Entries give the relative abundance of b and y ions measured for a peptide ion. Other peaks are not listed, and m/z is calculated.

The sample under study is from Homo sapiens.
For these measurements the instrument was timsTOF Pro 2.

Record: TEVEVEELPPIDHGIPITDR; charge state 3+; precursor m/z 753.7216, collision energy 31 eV
231.10	94% <b2>
330.17	28% <b3>
391.19	23% <y3>
454.75	47% <y8++>
459.21	32% <b4>
558.28	48% <b5>
568.81	64% <y10++>
601.33	21% <y5>
617.33	21% <y11++>
665.86	68% <y12++>
687.32	45% <b6>
714.41	20% <y6>
722.40	36% <y13++>
744.86	35% <b13++>
771.44	38% <y7>
786.92	44% <y14++>
816.36	41% <b7>
851.44	79% <y15++>
900.98	100% <y16++>
908.49	29% <y8>
929.45	32% <b8>
965.50	39% <y17++>
1015.03	46% <y18++>
1023.52	12% <y9>
1043.02	29% <b19++>
1233.66	30% <y11>
1330.71	18% <y12>

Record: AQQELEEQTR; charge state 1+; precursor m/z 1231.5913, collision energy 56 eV
328.16	39% <b3>
404.23	37% <y3>
457.20	73% <b4>
533.27	14% <y4>
775.39	51% <y6>
904.44	100% <y7>
1057.48	14% <b9>

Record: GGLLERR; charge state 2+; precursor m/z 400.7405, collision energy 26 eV
228.13	70% <b3>
331.22	99% <y2>
341.22	57% <b4>
460.26	57% <y3>
470.26	66% <b5>
573.35	52% <y4>
626.36	100% <b6>
686.43	47% <y5>

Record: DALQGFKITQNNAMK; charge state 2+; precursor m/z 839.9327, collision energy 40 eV
300.16	65% <b3>
463.23	39% <y4>
485.24	100% <b5>
577.28	32% <y5>
760.40	21% <b7>
806.38	22% <y7>
873.48	17% <b8>
919.47	47% <y8>
974.53	31% <b9>
1102.59	22% <b10>
1194.63	28% <y10>
1251.65	34% <y11>
1401.71	13% <b13>
1532.75	24% <b14>